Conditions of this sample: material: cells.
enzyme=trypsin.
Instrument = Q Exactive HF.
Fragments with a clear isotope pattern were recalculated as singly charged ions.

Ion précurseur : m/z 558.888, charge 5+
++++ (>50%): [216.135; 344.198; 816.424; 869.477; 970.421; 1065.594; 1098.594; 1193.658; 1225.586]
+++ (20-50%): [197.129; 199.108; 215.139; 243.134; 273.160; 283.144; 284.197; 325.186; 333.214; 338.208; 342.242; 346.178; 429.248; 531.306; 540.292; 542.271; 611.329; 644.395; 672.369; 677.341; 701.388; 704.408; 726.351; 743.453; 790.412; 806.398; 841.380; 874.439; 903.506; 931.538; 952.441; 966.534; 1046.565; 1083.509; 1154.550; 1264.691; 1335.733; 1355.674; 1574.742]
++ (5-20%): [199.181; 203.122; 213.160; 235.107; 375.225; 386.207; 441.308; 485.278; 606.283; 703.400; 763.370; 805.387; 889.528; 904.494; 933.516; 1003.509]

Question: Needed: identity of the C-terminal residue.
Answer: Arginine, symbol R.

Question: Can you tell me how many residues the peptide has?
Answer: The peptide has 27 residues.

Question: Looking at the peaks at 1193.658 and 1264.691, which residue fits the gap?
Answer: The peaks are 71.033 apart, matching alanine (A) with residue mass 71.037.

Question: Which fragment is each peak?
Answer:
y4	540.29
y5	611.33
y6	726.35
y7	841.38
y8	970.42
y9	1083.51
y10	1154.55
y11	1225.59
b7	701.39
b9	869.48
b10	966.53
b11	1065.59
b12	1193.66
b13	1264.69
b14	1335.73
y3-NH3	386.21
int(PVQ)	325.19

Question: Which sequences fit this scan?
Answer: KHAGHAVPAPVQAAMVAALEDDAHVER (almost certain, 99%)

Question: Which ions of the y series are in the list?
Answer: y4, y5, y6, y7, y8, y9, y10 and y11.

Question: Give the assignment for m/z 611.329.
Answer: What appears at m/z 611.329 is y5, namely the last 5 residues (AHVER), charge 1+.

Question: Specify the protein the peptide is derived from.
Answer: LL-diaminopimelate aminotransferase (dapL1, A0ABY3YSN7), residues 246 to 272.

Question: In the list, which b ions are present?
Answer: b7, b9, b10, b11, b12, b13 and b14.